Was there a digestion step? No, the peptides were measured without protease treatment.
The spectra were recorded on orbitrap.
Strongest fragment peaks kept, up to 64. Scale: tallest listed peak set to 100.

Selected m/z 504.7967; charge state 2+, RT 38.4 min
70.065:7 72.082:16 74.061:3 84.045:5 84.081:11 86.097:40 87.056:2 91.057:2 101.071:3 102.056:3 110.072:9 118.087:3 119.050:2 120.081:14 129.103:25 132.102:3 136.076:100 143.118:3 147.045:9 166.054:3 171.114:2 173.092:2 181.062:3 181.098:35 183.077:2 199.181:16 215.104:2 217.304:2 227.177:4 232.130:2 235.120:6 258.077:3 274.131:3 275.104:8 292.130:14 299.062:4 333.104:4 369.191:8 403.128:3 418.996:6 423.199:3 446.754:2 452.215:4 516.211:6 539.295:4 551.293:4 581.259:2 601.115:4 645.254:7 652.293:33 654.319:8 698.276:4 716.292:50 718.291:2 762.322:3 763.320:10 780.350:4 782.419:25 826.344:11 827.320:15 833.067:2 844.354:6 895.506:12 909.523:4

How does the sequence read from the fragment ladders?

In neutral form, the 2+ precursor at m/z 504.7967 has a mass of 1007.579 Da.

y-ion ladder, read starting at the C-terminus, from H2O plus a proton (19.018):
y1 118.087: +99.069 = V
y2 232.130: +114.043 = N
y3 369.191: +137.061 = H
y5 539.295: +170.104 = perhaps A + V, or G + L/I (order unknown)
y6 654.319: +115.024 = D
y7 782.419: +128.100 = K
y8 895.506: +113.087 = L/I
Difference between MH+ and the last y ion: 113.08 = L/I

These steps get as far as LLKD[170.104 Da]HNV, leaving the gaps open. Mass does not tell L from I, so L stands for either.

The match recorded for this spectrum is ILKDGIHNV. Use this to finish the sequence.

170.104 = GI (calculated 170.106)
Calculated mass 1007.576 Da; observed 1007.579 Da.

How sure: 0.99
Peak assignments:
118.087,y1
232.130,y2
369.191,y3
539.295,y5
654.319,y6
782.419,y7
895.506,y8
227.177,b2
215.104,y2-NH3
199.181,a2
423.199,int. DGIH
72.082,V immonium
84.081,K-NH3 immonium
86.097,L/I immonium
87.056,N immonium
110.072,H immonium